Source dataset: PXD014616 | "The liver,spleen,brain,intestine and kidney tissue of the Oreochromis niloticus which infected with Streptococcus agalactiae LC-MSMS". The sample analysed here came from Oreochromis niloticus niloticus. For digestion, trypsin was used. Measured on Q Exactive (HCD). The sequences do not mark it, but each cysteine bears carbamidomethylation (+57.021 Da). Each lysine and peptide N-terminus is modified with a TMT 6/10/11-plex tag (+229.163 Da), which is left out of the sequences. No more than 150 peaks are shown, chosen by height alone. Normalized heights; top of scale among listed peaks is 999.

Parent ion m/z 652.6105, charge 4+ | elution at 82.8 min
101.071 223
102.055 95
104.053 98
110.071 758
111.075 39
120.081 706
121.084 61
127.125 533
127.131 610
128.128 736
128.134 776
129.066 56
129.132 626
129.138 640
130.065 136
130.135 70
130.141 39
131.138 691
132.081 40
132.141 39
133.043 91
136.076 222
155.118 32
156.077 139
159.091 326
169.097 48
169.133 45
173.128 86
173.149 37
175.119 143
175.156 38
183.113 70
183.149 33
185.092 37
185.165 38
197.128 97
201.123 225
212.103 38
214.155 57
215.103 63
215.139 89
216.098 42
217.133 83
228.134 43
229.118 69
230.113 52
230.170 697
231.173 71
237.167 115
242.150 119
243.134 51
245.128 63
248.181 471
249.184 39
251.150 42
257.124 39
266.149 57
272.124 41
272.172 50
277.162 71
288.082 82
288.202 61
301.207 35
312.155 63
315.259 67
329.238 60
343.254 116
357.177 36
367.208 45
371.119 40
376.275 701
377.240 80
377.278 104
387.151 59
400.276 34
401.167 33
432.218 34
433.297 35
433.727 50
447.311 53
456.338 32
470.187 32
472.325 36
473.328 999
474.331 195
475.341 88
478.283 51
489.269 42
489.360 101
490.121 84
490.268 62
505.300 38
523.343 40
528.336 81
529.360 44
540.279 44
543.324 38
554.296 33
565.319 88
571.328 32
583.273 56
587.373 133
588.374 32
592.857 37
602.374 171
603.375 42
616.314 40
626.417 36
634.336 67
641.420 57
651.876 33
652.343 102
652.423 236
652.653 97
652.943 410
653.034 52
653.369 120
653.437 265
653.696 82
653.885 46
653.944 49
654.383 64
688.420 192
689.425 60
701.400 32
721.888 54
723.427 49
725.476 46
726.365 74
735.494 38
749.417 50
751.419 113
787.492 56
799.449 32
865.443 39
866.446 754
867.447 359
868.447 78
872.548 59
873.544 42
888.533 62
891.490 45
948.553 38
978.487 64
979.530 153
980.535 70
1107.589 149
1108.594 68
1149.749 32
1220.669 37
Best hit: FTSSVDIQIVGDDLTVTNPK (prob. 99%)
Modifications: only the fixed ones
Formula: C110[13C]8H193N25[15N]2O38
Monoisotopic mass: 2606.4209 Da
Error: -3.1 ppm
Intensity explained: 57%
Bonds covered: 14 of 19
Species: Oreochromis niloticus
Ions assigned: 376.28 = y(1), 473.33 = y(2), 237.17 = y(2)^2, 587.37 = y(3), 688.42 = y(4), 787.49 = y(5), 888.53 = y(6), 377.24 = b(1), 478.28 = b(2), 565.32 = b(3), 751.42 = b(5), 866.45 = b(6), 979.53 = b(7), 1107.59 = b(8), 1220.67 = b(9), 634.34 = b(4)-H2O, 723.43 = a(5), 272.12 = int VGD, 288.08 = int GDD, 357.18 = int DIQ, 387.15 = int VGDD, 401.17 = int GDDL, 101.07 = immonium Q, 120.08 = immonium F, 230.17 = intact tag, 127.13 = reporter, 127.13 = reporter, 128.13 = reporter, 128.13 = reporter, 129.13 = reporter, 129.14 = reporter, 130.14 = reporter, 130.14 = reporter, 131.14 = reporter, 121.08 = immonium F iso1, 132.14 = reporter iso1, 231.17 = intact tag iso1, 377.28 = y(1) iso1, 474.33 = y(2) iso1, 588.37 = y(3) iso1, 689.43 = y(4) iso1, 867.45 = b(6) iso1, 868.45 = b(6) iso2, 980.54 = b(7) iso1, 1108.59 = b(8) iso1